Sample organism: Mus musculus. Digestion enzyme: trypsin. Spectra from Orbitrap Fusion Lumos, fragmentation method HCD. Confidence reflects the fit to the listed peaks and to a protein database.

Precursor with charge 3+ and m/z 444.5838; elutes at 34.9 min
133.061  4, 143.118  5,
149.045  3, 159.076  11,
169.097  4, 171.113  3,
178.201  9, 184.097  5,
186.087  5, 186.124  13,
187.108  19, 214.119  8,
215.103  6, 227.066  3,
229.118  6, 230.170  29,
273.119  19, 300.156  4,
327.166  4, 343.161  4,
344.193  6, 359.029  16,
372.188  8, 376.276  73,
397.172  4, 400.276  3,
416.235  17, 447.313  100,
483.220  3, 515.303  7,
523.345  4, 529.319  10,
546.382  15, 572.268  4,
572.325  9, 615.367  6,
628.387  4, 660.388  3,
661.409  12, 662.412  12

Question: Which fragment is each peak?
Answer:
m/z 376.276: y1
m/z 447.313: y2
m/z 546.382: y3
m/z 661.409: y4
m/z 159.076: b2
m/z 273.119: b3
m/z 372.188: b4
m/z 572.268: b6
m/z 483.220: b5-H2O
m/z 344.193: a4
m/z 143.118: int AV-CO
m/z 171.113: int AV
m/z 186.087: int AN
m/z 186.124: int NV-CO
m/z 187.108: int VD-CO
m/z 214.119: int NV
m/z 215.103: int VD
m/z 229.118: int VE
m/z 300.156: int VEA
m/z 343.161: int NVE
m/z 230.170: whole tag

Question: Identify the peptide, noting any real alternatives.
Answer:
#1 SANVEAVDVAK[TMT6plex] [confident]

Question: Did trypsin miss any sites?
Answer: No site was missed.